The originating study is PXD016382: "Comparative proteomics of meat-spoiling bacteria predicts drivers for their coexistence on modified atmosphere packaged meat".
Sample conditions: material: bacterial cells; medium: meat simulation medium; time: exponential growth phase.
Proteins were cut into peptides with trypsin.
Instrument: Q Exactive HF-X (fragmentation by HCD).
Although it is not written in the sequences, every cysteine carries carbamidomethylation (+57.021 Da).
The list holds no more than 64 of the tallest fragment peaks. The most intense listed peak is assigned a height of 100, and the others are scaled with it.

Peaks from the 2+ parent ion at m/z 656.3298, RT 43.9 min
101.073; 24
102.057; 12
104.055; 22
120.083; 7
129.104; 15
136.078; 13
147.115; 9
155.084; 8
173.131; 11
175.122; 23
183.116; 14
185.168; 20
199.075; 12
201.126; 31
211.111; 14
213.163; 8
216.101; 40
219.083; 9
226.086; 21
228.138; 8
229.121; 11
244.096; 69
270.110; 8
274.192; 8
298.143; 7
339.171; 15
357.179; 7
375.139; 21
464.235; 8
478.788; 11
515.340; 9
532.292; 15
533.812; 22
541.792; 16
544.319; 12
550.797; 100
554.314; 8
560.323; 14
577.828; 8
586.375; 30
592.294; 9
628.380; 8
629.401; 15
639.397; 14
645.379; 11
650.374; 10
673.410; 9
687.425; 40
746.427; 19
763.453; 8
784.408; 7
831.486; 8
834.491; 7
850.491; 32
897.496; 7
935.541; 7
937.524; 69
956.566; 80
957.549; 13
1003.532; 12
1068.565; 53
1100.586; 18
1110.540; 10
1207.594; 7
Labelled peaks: {"Q immonium": 101.073, "E immonium": 102.057, "M immonium": 104.055, "Y immonium": 136.078, "y1": 175.122, "a2": 216.101, "b2-H2O": 226.086, "b2": 244.096, "y2": 274.192, "b3": 375.139, "y4": 515.340, "y5": 586.375, "y6": 687.425, "y7": 850.491, "y8": 937.524, "y9": 1068.565}
Proposed peptide: NEMSYTAQLVR
Match probability: 0.99
Modified residues: none | Elemental formula: C55H90N16O19S | Precursor error: +12.3 ppm | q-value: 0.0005 | Observed mass: 1310.645 Da | Termini: one end was not made by the enzyme